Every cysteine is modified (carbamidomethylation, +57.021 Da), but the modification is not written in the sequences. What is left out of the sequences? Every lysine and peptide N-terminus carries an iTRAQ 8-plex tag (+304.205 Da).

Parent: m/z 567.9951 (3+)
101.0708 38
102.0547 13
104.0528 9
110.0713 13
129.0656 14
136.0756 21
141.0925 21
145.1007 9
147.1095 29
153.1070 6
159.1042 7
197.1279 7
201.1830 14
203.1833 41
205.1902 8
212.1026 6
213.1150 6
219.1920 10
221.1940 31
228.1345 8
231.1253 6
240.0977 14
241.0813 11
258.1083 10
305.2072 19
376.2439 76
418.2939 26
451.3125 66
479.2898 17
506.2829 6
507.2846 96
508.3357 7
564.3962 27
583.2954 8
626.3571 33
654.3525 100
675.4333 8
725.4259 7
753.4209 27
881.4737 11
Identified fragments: 451.3125 -> y1; 564.3962 -> y2; 376.2439 -> b1; 507.2846 -> b2; 654.3525 -> b3; 753.4209 -> b4; 881.4737 -> b5; 675.4333 -> y3-NH3; 479.2898 -> a2; 626.3571 -> a3; 725.4259 -> a4; 101.0708 -> imm. Q; 102.0547 -> imm. E; 104.0528 -> imm. M; 305.2072 -> whole tag
Peptide call: AMFVQEQLK
Estimated confidence: very strong
Monoisotopic mass: 1700.9745 Da; Precursor mass error: -6.5 ppm; Explained intensity: 62%; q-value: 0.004; Neutral mass: 1700.963 Da; Termini: one end was not made by the enzyme

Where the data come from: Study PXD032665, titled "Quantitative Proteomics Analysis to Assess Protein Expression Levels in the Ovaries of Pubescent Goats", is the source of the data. Sample origin: Capra hircus. Conditions of this sample: strain: Anhui white goat; material: ovary; itraq mix: prepubertal and pubertal ovaries. Proteolysis was carried out with trypsin. The instrument was Q Exactive HF.